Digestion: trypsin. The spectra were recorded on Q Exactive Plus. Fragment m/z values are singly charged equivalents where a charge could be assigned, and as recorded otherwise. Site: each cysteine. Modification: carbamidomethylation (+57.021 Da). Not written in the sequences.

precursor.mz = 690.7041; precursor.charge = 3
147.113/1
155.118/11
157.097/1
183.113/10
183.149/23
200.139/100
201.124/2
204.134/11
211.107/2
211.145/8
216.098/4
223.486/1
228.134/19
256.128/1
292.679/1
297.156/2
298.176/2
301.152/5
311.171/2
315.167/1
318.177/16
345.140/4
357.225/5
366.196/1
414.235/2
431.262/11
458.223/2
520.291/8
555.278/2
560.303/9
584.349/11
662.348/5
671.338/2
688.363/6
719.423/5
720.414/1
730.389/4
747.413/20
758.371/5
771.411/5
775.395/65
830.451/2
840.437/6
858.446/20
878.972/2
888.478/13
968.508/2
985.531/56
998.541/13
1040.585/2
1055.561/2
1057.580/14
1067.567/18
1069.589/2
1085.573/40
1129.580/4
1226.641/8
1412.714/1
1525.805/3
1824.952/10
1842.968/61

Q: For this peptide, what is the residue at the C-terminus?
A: Lysine, symbol K.

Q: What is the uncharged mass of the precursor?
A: The value is 2069.090 Da, the product of (m/z − 1.00728) and 3.

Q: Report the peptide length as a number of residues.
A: Number of residues: 19.

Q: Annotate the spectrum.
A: y1 +K = 147.113, y2 +G = 204.134, y3 +N = 318.177, y4 +L = 431.262, y5 +E = 560.303, y6 +Q = 688.363, y7 +S = 775.395, y8 +I = 888.478, y9 +P = 985.531, y11 +GS = 1129.580, y12 +P = 1226.641, y13++ +P = 662.348, y17 = 1842.968, b2 +NI = 228.134, b3 +S = 315.167, b5 +LR = 584.349, b5++ = 292.679, b6 +Y = 747.413, b9 +PPG = 998.541, b10 +S = 1085.573, y3-NH3 = 301.152, y4-NH3 = 414.235, y6-NH3 = 671.338, y7-NH3 = 758.371, y9-NH3 = 968.508, y17-H2O = 1824.952, b2-NH3 = 211.107, b3-H2O = 297.156, b6-NH3 = 730.389, b10-H2O = 1067.567, a2 = 200.139, a6 = 719.423, a10 = 1057.580, IS-H2O internal = 183.113, PI-CO internal = 183.149, IS internal = 201.124, PI internal = 211.145, SQ internal = 216.098, SPI internal = 298.176, SQE internal = 345.140, SLR internal = 357.225, ISQE internal = 458.223, SLRY internal = 520.291, PISQE internal = 555.278

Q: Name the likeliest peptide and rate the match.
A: {"NISLRYPPGSPISQELNGK": "very strong"}